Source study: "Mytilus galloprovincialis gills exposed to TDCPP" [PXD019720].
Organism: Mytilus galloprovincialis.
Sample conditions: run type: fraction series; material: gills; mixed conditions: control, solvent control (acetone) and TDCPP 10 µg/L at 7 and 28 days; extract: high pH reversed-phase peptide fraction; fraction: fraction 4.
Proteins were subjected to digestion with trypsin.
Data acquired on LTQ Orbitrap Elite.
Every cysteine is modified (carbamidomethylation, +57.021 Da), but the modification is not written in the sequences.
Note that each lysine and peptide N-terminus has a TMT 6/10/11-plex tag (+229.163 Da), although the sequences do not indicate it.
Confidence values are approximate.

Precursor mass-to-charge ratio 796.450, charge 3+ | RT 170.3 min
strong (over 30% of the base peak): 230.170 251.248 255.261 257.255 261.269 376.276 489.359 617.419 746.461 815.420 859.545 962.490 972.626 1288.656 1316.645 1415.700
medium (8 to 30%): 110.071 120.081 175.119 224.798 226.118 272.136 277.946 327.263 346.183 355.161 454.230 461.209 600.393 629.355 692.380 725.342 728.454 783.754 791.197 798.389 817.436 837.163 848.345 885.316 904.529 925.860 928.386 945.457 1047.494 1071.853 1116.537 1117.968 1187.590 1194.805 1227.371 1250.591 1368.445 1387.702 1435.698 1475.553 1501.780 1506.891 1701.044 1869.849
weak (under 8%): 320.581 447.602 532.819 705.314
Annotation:
376.28 → y1 +K
489.36 → y2 +I
617.42 → y3 +Q
746.46 → y4 +E
859.55 → y5 +L
972.63 → y6 +I
629.36 → b3 +RQD
815.42 → b5 +AD
962.49 → b6 +F
1187.59 → b9 +PGA
1316.65 → b10 +E
1415.70 → b11 +V
600.39 → y3-NH3
728.45 → y4-H2O
798.39 → b5-NH3
945.46 → b6-NH3
1288.66 → a10
226.12 → int(PGA)
355.16 → int(PGAE)
454.23 → int(PGAEV)
120.08 → imm F
230.17 → intact tag
Leading candidate: RQDADFPGAEVILEQIK - 99%
Molecular formula: C101[13C]8H177N25[15N]2O32; Matched intensity: 54%; Bonds covered: 11 of 16; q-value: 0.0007; Species: Mytilus galloprovincialis; Stretches of unproven order: R1-D3, A4-D5, P7-A9